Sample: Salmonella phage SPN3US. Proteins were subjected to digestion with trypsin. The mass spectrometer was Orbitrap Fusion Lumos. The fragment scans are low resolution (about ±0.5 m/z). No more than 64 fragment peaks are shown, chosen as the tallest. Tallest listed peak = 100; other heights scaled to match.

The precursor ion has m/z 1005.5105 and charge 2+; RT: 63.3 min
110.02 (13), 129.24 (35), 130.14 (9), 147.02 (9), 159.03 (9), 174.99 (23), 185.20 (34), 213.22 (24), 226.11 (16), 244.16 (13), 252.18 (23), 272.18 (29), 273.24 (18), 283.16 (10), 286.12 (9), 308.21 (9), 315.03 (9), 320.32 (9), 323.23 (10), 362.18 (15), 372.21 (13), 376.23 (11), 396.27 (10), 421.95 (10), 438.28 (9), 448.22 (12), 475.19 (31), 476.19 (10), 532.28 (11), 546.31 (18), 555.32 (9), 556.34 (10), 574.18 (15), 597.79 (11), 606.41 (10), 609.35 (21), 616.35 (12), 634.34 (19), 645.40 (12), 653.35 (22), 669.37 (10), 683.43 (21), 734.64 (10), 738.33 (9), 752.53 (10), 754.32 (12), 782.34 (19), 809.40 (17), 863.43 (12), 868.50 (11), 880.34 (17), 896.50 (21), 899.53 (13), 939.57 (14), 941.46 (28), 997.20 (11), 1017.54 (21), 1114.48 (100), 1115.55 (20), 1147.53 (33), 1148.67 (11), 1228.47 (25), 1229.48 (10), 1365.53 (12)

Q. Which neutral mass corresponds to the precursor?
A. It comes to 2009.006 Da, via (m/z − 1.00728) × 2.

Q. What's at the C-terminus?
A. Arginine [R].

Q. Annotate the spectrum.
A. y1 174.99; y5 609.35; y6 738.33; y7 809.40; y8 880.34; y9 1017.54; y10 1114.48; y11 1228.47; y12 1365.53; y12(2+) 683.43; y16(2+) 899.53; b2 213.22; b4 475.19; b5 574.18; b6 645.40; b7 782.34; b8 896.50; y3-18 315.03; y8-17 863.43; b5-18 556.34; a2 185.20; a5 546.31; a7 754.32; a8 868.50; H immonium 110.02; b4 isotope 476.19; y10 isotope 1115.55; y11 isotope 1229.48

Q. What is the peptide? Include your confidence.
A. VIFDVAHNPHAAEYLTGR
How sure: near certain

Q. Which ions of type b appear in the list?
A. b2, b4, b5, b6, b7 and b8.

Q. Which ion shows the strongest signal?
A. Identity of m/z 1114.48: y10 - the last 10 residues (PHAAEYLTGR), charge 1+.